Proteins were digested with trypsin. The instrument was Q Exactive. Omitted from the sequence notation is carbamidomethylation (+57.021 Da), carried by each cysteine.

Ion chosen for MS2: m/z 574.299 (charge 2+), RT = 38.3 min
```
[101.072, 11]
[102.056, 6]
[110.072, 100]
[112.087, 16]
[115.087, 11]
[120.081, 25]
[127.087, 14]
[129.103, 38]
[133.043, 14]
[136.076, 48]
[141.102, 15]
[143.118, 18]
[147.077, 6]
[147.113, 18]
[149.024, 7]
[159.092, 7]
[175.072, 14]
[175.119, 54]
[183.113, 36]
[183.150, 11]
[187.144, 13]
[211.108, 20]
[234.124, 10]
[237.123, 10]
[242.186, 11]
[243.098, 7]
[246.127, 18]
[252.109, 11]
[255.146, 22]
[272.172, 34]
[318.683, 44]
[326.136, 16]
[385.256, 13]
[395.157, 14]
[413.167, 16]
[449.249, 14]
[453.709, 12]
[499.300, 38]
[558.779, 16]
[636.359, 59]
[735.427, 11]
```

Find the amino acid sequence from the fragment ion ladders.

The precursor at m/z 574.299, charge 2+, has a neutral mass of 1146.583 Da.

Beginning at water plus a proton (19.018), read the y ions from the C-terminus:
y1 175.119: +156.101 = R
y2 272.172: +97.053 = P
y3 385.256: +113.084 = L/I
y4 499.300: +114.044 = N
y5 636.359: +137.059 = H
y6 735.427: +99.068 = V
Beyond the last y ion, up to the whole peptide (MH+): 412.16 = an open gap

b series from the N-terminal end, starting value H+ (1.007):
b ion 211.108: +210.101 = an open gap
b ion 326.136: +115.028 = D
b ion 413.167: +87.031 = S

What the steps support is [210.101 Da]DSVHNLPR; they leave the rest open. Leu and Ile weigh the same, so both are written L.

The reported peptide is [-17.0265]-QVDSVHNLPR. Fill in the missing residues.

210.101 = [-17.0265]-QV (calculated 210.100)
Whole peptide: calculated 1146.578 Da, measured 1146.583.

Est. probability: 99%
Explained peaks:
  175.119 y1
  272.172 y2
  385.256 y3
  499.300 y4
  636.359 y5
  318.683 y5 2+
  735.427 y6
  211.108 b2
  326.136 b3
  413.167 b4
  255.146 y2-NH3
  395.157 b4-H2O
  183.113 a2
  252.109 internal HN
  101.072 imm(Q)
  110.072 imm(H)
  112.087 imm(R-NH3)